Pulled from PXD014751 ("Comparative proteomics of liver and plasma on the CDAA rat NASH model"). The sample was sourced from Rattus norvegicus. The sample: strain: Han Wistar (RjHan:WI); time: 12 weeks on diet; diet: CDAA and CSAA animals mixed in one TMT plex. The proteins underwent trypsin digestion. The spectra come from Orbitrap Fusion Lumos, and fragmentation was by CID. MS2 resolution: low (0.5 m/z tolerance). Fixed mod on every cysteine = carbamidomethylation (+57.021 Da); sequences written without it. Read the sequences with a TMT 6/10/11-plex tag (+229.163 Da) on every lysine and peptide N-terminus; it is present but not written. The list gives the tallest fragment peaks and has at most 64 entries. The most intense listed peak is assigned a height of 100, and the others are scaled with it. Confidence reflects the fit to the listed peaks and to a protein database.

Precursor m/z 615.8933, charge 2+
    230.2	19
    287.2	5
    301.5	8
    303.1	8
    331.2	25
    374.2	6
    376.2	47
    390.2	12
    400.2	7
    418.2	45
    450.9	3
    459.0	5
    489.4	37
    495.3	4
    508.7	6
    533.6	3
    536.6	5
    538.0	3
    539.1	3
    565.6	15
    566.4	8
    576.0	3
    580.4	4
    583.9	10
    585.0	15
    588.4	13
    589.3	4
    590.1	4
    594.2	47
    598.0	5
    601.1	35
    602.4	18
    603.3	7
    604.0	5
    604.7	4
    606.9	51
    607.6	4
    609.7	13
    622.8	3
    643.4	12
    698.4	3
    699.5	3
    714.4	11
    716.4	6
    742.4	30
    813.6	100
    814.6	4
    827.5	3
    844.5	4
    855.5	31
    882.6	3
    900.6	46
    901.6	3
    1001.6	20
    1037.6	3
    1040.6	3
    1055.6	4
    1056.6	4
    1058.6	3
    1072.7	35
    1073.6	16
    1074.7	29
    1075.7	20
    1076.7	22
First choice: TSPQVIK [very strong, 99%]
Modified residues: only the fixed ones
Formula: C50[13C]8H101N11[15N]2O15
Mass error: -2.3 ppm
Cleavages seen: 6 of 6
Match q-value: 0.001
Source protein: Multifunctional fusion protein (Aldh4a1, B4F768)
Location: 551-557
Termini: one end was not made by the enzyme
Peak assignments: 331.2: b1+ | 376.2: y1+ | 390.2: a2+ | 400.2: b2-H2O+ | 418.2: b2+ | 450.9: y6++ | 489.4: y2+ | 588.4: y3+ | 589.3: y3+ isotope | 606.9: parent-H2O++ | 643.4: b4+ | 714.4: a5+ | 716.4: y4+ | 742.4: b5+ | 813.6: y5+ | 814.6: y5+ isotope | 827.5: a6+ | 855.5: b6+ | 882.6: y6-H2O+ | 900.6: y6+ | 901.6: y6+ isotope